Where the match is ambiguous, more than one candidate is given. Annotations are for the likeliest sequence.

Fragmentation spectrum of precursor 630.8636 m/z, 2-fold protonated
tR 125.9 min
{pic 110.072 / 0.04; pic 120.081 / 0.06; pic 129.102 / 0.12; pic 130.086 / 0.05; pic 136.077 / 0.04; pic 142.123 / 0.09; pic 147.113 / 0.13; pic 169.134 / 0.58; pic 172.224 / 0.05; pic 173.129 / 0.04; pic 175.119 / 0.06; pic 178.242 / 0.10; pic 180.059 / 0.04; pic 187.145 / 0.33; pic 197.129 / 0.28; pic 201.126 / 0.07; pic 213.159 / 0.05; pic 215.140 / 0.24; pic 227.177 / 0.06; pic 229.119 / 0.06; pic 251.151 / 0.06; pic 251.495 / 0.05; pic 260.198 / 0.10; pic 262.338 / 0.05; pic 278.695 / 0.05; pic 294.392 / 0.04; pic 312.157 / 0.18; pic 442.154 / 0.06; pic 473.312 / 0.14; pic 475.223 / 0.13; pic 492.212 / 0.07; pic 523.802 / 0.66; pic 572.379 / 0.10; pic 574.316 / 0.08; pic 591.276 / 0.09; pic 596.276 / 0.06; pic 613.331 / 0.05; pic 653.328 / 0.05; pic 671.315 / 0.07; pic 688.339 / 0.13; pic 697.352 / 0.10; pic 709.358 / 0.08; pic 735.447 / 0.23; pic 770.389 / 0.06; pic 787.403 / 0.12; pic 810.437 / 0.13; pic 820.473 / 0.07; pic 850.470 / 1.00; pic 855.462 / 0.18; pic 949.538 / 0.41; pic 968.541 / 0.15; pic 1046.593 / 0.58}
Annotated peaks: 147.113 = y1+ +K, 260.198 = y2+ +L, 473.312 = y4+ +NV, 572.379 = y5+ +V, 735.447 = y6+ +Y, 850.470 = y7+ +D, 949.538 = y8+ +V, 1046.593 = y9+ +P, 523.802 = y9++, 215.140 = b2+ +LT, 129.102 = y1-H2O+, 130.086 = y1-NH3+, 197.129 = b2-H2O+, 187.145 = a2+, 213.159 = int VL, 312.157 = int PVD, 475.223 = int PVDY, 492.212 = int DYVN, 136.077 = Imm-Y
Candidates:
  LTPVDYVNVLK	99%
PTMs: none
Chemical formula: C59H97N13O17
Error: +0.1 ppm
Intensity explained: 62%
Cleavages seen: 8 of 10
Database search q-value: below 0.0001
From protein: Solute carrier family 12 member 9 (CELE_T04B8.5, O44846)
Position in protein: 735-745

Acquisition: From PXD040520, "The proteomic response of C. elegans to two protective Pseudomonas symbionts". Origin (species): Caenorhabditis elegans. Sample conditions: material: whole body; genotype: wild type; treatment: Pseudomonas lurida MYb11; time: 12 h post L4 (young adult); medium: peptone-free medium plates. Enzyme: trypsin. MS instrument: Orbitrap Fusion Lumos | fragmentation: HCD.